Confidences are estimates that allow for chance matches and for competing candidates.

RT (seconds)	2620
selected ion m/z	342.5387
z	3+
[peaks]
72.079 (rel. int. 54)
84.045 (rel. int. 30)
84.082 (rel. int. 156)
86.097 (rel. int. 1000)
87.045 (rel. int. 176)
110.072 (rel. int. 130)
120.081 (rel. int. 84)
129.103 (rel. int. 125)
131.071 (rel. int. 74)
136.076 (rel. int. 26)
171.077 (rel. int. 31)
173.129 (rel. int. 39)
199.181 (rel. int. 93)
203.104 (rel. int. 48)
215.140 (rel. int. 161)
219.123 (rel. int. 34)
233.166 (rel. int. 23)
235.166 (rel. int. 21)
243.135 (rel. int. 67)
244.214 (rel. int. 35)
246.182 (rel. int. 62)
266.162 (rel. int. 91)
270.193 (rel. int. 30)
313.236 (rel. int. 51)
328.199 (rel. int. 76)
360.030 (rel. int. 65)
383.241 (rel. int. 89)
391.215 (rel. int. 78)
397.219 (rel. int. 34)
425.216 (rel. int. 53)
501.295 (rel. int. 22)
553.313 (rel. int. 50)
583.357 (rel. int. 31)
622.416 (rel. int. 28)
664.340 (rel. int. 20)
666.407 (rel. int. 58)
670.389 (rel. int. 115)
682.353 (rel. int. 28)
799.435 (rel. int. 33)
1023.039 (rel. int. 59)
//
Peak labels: y2 (246.182), y3 (383.241), y5 (583.357), y6 (670.389), y7 (799.435), y7-H2O++ (391.215), a2 (199.181), internal-LE-CO (215.140), internal-LE (243.135), internal-HK (266.162), internal-SSLH (425.216), imm V (72.079), imm E-H2O (84.045), imm K-NH3 (84.082), imm L/I (86.097), imm H (110.072)
Proposed sequence: ILESSLHKV (confident)
PTMs: none
Elemental formula: C46H80N12O14
Calculated monoisotopic mass: 1024.5917 Da
Explained intensity: 64%
From protein: Breast cancer type 2 susceptibility protein (BRCA2, P51587)
Protein positions: 2068-2076
Precursor neutral mass: 1024.594 Da

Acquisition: The sample was taken from Homo sapiens. There was no protease digestion in this experiment. The instrument in this experiment was orbitrap.